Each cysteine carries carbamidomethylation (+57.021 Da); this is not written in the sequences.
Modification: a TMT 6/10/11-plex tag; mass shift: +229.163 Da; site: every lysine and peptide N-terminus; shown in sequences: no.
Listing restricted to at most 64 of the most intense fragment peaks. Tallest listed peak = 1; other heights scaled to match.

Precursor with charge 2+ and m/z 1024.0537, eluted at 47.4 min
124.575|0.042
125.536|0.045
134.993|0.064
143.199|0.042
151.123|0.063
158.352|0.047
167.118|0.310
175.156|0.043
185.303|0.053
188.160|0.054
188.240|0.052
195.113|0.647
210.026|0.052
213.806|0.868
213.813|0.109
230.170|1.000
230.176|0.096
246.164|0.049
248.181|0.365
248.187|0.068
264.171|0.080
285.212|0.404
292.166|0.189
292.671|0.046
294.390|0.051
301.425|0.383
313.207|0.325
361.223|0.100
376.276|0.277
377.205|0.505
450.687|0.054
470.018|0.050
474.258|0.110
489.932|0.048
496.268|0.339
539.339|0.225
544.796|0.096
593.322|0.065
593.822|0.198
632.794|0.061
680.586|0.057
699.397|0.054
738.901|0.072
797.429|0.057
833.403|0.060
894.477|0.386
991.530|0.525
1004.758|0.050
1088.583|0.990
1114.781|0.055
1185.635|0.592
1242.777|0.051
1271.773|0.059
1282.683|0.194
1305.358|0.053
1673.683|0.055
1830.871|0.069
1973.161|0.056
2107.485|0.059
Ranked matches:
  M[Oxidation]PPPPPPPPPEEYK (99%)
Elemental formula: C91[13C]8H149N17[15N]2O25S | Theoretical neutral mass: 2046.0902 Da | Bond coverage: 11 of 13 | Organism: Mus musculus
Labelled peaks: 230.170 intact tag | 292.166 int(PPP) | 376.276 y1 | 377.205 b1 | 474.258 b2 | 539.339 y2 | 544.796 y7²⁺ | 593.322 y8²⁺ | 738.901 y11²⁺ | 797.429 y4 | 894.477 y5 | 991.530 y6 | 1088.583 y7 | 1185.635 y8 | 1282.683 y9

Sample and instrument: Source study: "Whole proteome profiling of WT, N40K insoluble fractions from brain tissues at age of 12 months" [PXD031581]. Material from Mus musculus was analysed. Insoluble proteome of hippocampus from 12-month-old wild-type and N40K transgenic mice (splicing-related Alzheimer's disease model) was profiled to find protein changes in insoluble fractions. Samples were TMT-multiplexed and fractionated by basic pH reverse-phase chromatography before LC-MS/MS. Sample conditions: run type: fraction series; material: hippocampus; time: 12 months of age; extract: RIPA-insoluble fraction (8 M urea, 2% SDS); tmt mix: wild type and N40K transgenic; fraction: 32. Digestion was done with trypsin. Instrument: Q Exactive HF, HCD.